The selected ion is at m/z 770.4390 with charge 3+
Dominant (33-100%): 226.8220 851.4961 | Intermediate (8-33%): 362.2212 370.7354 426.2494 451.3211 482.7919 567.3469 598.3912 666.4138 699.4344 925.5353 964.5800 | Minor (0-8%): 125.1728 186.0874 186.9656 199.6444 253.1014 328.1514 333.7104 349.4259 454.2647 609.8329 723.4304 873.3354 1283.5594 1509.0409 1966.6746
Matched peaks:
* 186.0874 = internal GQ
* 328.1514 = internal PET
* 451.3211 = y1
* 454.2647 = y5-H2O++
* 567.3469 = b2
* 598.3912 = y2
* 666.4138 = b3
* 699.4344 = y3
* 723.4304 = b4
* 851.4961 = b5
* 925.5353 = y5
* 964.5800 = b6
Proposed peptide: [TMTpro]-VYVGQLFVSSPETFK[TMTpro] (99%)
Modified residues: a TMTpro tag on the N-terminus and a TMTpro tag on K15; Molecular formula: C97[13C]14H171N19[15N]4O29; Precursor mass error: -0.5 ppm; Share of listed intensity explained: 46%; Bonds covered: 9 of 14; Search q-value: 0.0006; Order taken from the database: V1-Y2, F7-S10, P11-E12

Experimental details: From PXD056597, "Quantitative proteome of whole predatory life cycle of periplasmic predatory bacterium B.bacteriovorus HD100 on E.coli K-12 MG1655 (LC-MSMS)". Sample: Bdellovibrio bacteriovorus HD100. Sample conditions: strain: HD100 and K-12 MG1655; material: cell pellet; genotype: wild type; medium: Ca/HEPES buffer. The proteins were cleaved with trypsin. Acquisition instrument: Orbitrap Fusion Lumos.